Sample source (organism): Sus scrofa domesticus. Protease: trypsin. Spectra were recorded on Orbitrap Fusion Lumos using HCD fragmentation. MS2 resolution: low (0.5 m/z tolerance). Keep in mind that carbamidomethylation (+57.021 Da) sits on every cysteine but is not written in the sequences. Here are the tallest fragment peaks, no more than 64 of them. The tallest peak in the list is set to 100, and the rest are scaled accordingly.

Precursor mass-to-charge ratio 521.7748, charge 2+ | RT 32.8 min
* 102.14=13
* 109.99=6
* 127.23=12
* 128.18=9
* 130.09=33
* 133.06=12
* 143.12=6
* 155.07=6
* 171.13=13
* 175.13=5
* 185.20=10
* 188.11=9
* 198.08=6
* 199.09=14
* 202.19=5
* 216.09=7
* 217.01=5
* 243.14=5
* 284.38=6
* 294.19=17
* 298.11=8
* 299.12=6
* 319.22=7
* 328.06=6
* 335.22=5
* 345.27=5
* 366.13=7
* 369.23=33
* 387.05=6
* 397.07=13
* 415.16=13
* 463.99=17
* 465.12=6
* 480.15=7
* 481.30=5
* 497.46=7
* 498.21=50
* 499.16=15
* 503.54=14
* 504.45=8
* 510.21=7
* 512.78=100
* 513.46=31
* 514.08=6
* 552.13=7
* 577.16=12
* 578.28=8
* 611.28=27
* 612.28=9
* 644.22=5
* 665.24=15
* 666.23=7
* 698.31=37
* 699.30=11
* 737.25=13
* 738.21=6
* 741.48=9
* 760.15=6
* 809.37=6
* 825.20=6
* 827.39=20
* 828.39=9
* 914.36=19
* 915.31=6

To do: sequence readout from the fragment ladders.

The precursor, m/z 521.7748 with charge state 2+, has neutral mass 1041.535 Da.

y series | from C-terminus | start H2O + H+ (19.018):
y? 185.20: +166.18 = a gap that this step does not resolve
y? 298.11: +112.91 = L/I
y? 369.23: +71.12 = A
y? 498.21: +128.98 = E
y? 611.28: +113.07 = L/I
y? 698.31: +87.03 = S
y? 827.39: +129.08 = E
y? 914.36: +86.97 = S
Beyond the last y ion, up to the whole peptide (MH+): 128.18 = K/Q

The steps fix (K/Q)SESLEAL(166.18 Da), where a mass stands for residues that they leave open. L = Leu or Ile.

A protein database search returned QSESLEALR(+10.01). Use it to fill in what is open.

R(+10.01) accounts for the 166.18 gap (calc. 166.109).
Calculated mass 1041.533 Da; observed 1041.535 Da.

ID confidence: very strong, 99%
Interpreted peaks:
y1: 185.20
a2: 188.11
b2-H2O: 198.08
b2-NH3: 199.09
b2: 216.09
y2: 298.11
b3-NH3: 328.06
y3: 369.23
b4-NH3: 415.16
y4-H2O: 480.15
y4: 498.21
y4 isotope: 499.16
parent-H2O 2+: 512.78
y5: 611.28
y5 isotope: 612.28
y6: 698.31
y6 isotope: 699.30
y7-H2O: 809.37
y7: 827.39
y7 isotope: 828.39
y8: 914.36
y8 isotope: 915.31